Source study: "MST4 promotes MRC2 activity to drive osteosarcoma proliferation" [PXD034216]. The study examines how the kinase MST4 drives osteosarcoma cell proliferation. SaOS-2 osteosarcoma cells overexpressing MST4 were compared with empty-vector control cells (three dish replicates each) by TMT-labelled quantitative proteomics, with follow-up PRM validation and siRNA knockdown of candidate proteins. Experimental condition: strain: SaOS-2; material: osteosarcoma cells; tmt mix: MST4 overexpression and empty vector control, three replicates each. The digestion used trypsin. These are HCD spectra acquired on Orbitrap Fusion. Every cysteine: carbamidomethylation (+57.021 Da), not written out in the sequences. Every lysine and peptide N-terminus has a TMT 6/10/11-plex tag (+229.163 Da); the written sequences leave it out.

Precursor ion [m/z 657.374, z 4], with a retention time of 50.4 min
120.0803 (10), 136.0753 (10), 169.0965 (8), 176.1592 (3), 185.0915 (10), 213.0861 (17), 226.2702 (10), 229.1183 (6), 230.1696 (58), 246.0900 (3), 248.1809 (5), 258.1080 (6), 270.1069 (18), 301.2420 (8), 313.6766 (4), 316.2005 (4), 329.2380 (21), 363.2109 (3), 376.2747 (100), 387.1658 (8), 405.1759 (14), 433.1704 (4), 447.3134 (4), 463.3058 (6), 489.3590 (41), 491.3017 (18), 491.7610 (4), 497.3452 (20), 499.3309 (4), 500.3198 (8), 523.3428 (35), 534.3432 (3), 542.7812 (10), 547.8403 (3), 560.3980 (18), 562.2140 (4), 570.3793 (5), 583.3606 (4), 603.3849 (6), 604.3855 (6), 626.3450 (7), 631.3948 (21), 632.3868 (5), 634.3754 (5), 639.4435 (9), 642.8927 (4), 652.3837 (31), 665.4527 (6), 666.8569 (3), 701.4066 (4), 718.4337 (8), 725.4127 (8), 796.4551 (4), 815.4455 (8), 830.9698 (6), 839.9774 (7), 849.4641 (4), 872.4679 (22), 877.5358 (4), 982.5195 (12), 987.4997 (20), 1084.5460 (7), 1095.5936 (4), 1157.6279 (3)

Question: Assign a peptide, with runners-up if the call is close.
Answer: {"VPPIKPN[Deamidated]AGEESVMNLDK": 0.95}

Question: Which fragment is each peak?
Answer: 230.1696 -> tag ion | 258.1080 -> internal AGE | 301.2420 -> a1 | 329.2380 -> b1 | 376.2747 -> y1 | 491.3017 -> y2 | 497.3452 -> b5^2 | 523.3428 -> b3 | 603.3849 -> b7^2 | 604.3855 -> y3 | 665.4527 -> internal PPIK | 701.4066 -> y4-NH3 | 718.4337 -> y4 | 796.4551 -> b11^2 | 830.9698 -> b12-H2O^2 | 839.9774 -> b12^2 | 849.4641 -> y5 | 877.5358 -> internal PPIKPN[Deamidated]

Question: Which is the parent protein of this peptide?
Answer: Succinate dehydrogenase [ubiquinone] flavoprotein subunit, mitochondrial (SDHA, P31040), residues 481 to 498.

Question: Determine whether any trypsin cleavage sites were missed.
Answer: No, none.

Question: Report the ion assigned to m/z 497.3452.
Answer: The peak at m/z 497.3452 belongs to b5^2, i.e. the first 5 residues (VPPIK), charge 2+.